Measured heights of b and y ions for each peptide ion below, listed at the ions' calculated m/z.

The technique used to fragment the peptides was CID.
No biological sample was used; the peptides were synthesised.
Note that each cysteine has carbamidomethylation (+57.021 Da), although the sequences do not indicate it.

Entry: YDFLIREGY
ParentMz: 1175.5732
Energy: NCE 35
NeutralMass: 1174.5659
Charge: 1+
Peak m/z	I(rel)	annotation
426.17	200	b3
524.25	100	y4
539.25	200	b4
637.33	100	y5
750.41	100	y6
808.44	400	b6
897.48	10000	y7
937.48	300	b7
994.50	200	b8
1012.51	900	y8

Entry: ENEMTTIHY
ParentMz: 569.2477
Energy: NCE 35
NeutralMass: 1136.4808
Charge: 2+
Peak m/z	I(rel)	annotation
182.08	600	y1
244.09	300	b2
319.14	2700	y2
373.14	500	b3
432.22	1899	y3
447.70	200	y7++
478.71	1500	b8++
504.18	200	b4
504.73	200	y8++
533.27	10000	y4
605.22	400	b5
634.32	8701	y5
765.36	2900	y6
894.40	1200	y7
956.41	500	b8

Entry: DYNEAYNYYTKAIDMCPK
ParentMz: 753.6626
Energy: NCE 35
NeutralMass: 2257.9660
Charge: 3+
Peak m/z	I(rel)	annotation
244.17	400	y2
279.10	600	b2
393.14	600	b3
404.20	300	y3
417.70	200	y7++
481.74	500	y8++
522.18	1200	b4
532.27	600	y9++
535.24	1801	y4
593.22	1200	b5
613.80	1000	y10++
650.26	5000	y5
695.33	1100	y11++
713.30	1400	b11++
763.35	1801	y6
805.36	1500	b13++
834.38	8999	y7
862.88	600	b14++
869.40	8701	y14++
870.33	2100	b7
928.40	300	b15++
933.92	4800	y15++
962.48	200	y8
990.95	10000	y16++
1008.41	400	b16++
1033.39	500	b8
1056.94	100	b17++
1063.53	200	y9
1196.45	200	b9
1297.50	300	b10
1496.63	300	b12